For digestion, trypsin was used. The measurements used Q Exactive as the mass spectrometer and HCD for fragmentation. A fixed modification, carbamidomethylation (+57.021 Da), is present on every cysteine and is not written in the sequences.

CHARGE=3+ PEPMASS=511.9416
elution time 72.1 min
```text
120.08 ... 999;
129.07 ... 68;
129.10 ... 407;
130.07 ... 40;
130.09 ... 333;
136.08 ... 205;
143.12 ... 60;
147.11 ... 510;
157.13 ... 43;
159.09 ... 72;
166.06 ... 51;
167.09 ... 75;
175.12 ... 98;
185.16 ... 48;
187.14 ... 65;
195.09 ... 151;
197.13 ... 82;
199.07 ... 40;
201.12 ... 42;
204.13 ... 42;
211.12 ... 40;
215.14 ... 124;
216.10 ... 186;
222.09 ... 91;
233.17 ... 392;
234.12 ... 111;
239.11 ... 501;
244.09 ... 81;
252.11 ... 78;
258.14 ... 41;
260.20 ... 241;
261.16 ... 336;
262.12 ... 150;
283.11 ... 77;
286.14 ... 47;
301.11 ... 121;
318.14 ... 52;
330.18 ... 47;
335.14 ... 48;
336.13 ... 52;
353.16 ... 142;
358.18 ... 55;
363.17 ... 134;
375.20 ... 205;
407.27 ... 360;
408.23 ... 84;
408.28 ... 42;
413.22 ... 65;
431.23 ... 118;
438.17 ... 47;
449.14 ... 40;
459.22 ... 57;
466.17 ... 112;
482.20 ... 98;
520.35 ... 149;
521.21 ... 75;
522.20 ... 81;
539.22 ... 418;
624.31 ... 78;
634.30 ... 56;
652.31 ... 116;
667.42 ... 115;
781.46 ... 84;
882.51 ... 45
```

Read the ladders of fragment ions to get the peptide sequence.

Precursor at m/z 511.9416 and 3+, hence neutral mass 1532.803 Da.

y ladder, starting at 19.018 for water plus a proton, read from the C-terminus:
y1 147.11: +128.09 = K
y2 260.20: +113.09 = L/I
y3 407.27: +147.07 = F
y4 520.35: +113.08 = L/I
y5 667.42: +147.07 = F
y6 781.46: +114.04 = N
y7 882.51: +101.05 = T
From the final y ion to the full peptide (MH+): 651.30 = an unassigned stretch

b ions read from the N-terminal end; the starting point is a proton (1.007):
b2 239.11: +238.10 = a gap consistent with H + T
b3 353.16: +114.05 = N
b4 482.20: +129.04 = E
b5 539.22: +57.02 = G
b6 652.31: +113.09 = L/I

The steps fix [238.10]NEGLTNFLFLK, where a mass stands for residues that they leave open. Any L could be I.

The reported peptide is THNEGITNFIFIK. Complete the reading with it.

238.10 = TH (calculated 238.107)
Calculated mass 1532.799 Da; observed 1532.803 Da.

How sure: very high
Matched peaks:
ion	m/z
imm F	120.08
y1-H2O	129.10
y1-NH3	130.09
y1	147.11
internal IT-CO	187.14
internal IT-H2O	197.13
y3²⁺	204.13
a2	211.12
internal IT	215.14
internal TN	216.10
internal FI-CO	233.17
internal NF-CO	234.12
b2	239.11
internal NE	244.09
internal HN	252.11
y2	260.20
internal FI	261.16
internal NF	262.12
internal NEG-H2O	283.11
internal NEG	301.11
b6-NH3²⁺	318.14
b3-H2O	335.14
b3-NH3	336.13
b3	353.16
internal TNF	363.17
internal NFI	375.20
y3	407.27
internal FIF	408.23
internal HNEG	438.17
b4	482.20
y4	520.35
b5-H2O	521.21
b5-NH3	522.20
b5	539.22
a6	624.31
b6-H2O	634.30
b6	652.31
y5	667.42
y6	781.46
y7	882.51